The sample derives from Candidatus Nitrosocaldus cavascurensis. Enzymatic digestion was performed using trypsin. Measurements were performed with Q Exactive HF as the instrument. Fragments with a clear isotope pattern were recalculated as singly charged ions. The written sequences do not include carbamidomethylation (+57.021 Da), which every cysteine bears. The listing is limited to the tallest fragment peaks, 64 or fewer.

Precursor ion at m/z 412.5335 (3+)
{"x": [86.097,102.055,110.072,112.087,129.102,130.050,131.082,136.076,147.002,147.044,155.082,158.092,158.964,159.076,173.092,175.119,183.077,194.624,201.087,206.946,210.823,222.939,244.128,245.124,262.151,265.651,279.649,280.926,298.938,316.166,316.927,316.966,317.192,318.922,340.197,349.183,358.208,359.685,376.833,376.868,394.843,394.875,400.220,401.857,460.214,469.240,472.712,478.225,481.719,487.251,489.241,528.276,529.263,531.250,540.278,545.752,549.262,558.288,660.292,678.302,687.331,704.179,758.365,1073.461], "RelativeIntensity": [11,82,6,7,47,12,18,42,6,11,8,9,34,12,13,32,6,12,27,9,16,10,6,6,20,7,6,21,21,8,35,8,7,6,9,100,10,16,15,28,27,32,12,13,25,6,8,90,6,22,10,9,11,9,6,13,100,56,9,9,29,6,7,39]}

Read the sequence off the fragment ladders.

For precursor m/z 412.5335 and charge 3+: neutral mass 1234.579 Da.

y ladder from the C-terminus, baseline water + proton = 19.018:
y1 175.119: +156.101 = R
y2 262.151: +87.032 = S
y3 349.183: +87.032 = S
y4 478.225: +129.042 = E
y5 549.262: +71.037 = A
y6 678.302: +129.040 = E
Step from the final y ion to the whole peptide (MH+): 557.28 = residues left unassigned

b ions in order from the N-terminus, measured from a proton (1.007):
b2 159.076: +158.069 = a gap that could be A + S, or G + T
b4 358.208: +199.132 = a gap that could be A + K
b5 487.251: +129.043 = E
b6 558.288: +71.037 = A
b7 687.331: +129.043 = E
b8 758.365: +71.034 = A

Combined: [158.069][199.132]EAEAESSR. These steps give only the mass of each gap.

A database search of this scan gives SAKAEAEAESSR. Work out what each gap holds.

158.069 = SA (calculated 158.069)
199.132 = KA (calculated 199.132)
Calculated mass 1234.579 Da; observed 1234.579 Da.

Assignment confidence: almost certain, 99%
Fragment ions: 175.119 is y1 +R, 262.151 is y2 +S, 349.183 is y3 +S, 478.225 is y4 +E, 549.262 is y5 +A, 678.302 is y6 +E, 159.076 is b2 +SA, 358.208 is b4 +KA, 487.251 is b5 +E, 244.128 is b5++, 558.288 is b6 +A, 279.649 is b6++, 687.331 is b7 +E, 758.365 is b8 +A, 158.092 is y1-NH3, 245.124 is y2-NH3, 460.214 is y4-H2O, 660.292 is y6-H2O, 340.197 is b4-H2O, 469.240 is b5-H2O, 540.278 is b6-H2O, 131.082 is a2, 173.092 is int AE-CO, 183.077 is int AE-H2O, 201.087 is int AE, 400.220 is int AKAE, 102.055 is Imm-E, 112.087 is Imm-R-NH3